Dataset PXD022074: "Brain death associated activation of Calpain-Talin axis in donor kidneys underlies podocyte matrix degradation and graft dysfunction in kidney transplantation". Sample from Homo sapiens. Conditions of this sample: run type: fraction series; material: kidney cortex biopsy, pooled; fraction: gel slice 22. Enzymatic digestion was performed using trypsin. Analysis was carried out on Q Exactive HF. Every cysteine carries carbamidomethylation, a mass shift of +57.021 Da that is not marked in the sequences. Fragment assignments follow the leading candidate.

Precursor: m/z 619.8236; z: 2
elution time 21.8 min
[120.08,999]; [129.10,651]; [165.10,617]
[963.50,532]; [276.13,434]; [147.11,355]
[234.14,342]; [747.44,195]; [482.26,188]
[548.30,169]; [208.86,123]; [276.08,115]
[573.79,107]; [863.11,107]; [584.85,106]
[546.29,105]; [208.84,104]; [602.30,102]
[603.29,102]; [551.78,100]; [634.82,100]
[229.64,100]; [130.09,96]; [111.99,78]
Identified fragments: 120.08 [Imm-F]; 129.10 [y1-H2O]; 130.09 [y1-NH3]; 147.11 [y1]; 234.14 [y2]; 276.13 [b2]; 482.26 [y10++]; 546.29 [y11++]; 548.30 [y6]; 602.30 [b5-H2O]; 603.29 [b5-NH3]; 747.44 [y8]; 963.50 [y10]
Top hit: FQSEKAAGSVSK (near certain)
PTMs: none | Mass error: +1.9 ppm | Explained intensity: 72% | Backbone bonds with an ion: 6 of 11 | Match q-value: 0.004 | Protein match: Mitochondrial fission 1 protein (FIS1, Q9Y3D6) | Location: 21-32 | Taxon: Homo sapiens | Precursor neutral mass: 1237.633 Da